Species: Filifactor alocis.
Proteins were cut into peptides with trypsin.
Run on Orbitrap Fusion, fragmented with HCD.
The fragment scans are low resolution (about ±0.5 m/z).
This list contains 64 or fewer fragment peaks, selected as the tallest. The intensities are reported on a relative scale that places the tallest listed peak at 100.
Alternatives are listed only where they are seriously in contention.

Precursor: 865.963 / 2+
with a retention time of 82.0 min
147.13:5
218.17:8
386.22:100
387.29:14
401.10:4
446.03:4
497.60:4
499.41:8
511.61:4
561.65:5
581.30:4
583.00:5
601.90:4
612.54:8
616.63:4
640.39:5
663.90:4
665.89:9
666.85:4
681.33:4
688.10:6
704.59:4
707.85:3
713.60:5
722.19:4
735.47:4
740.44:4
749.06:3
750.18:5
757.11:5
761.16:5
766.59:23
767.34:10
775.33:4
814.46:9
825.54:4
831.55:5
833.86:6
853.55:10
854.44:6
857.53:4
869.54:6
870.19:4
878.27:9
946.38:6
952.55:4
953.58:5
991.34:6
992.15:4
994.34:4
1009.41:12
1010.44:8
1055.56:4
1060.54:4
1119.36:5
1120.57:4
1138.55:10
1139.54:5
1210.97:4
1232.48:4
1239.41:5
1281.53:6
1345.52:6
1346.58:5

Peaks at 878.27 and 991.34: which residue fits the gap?
The match is leucine or isoleucine (L/I): gap 113.07, residue mass 113.08.

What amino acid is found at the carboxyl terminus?
Lysine, K.

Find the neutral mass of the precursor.
It comes to 1729.911 Da, via (m/z − 1.00728) × 2.

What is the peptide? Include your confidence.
{"AGLGM[Oxidation]M[Oxidation]EGVLQLIPAAK": "confident"}

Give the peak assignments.
147.13 [y1] | 218.17 [y2] | 386.22 [y4] | 387.29 [y4 isotope] | 446.03 [b5] | 499.41 [y5] | 612.54 [y6] | 722.19 [b7] | 740.44 [y7] | 761.16 [b8-H2O] | 853.55 [y8] | 854.44 [y8 isotope] | 878.27 [b9] | 952.55 [y9] | 991.34 [b10] | 992.15 [b10 isotope] | 1009.41 [y10] | 1010.44 [y10 isotope] | 1119.36 [b11] | 1138.55 [y11] | 1139.54 [y11 isotope] | 1232.48 [b12] | 1345.52 [b13] | 1346.58 [b13 isotope]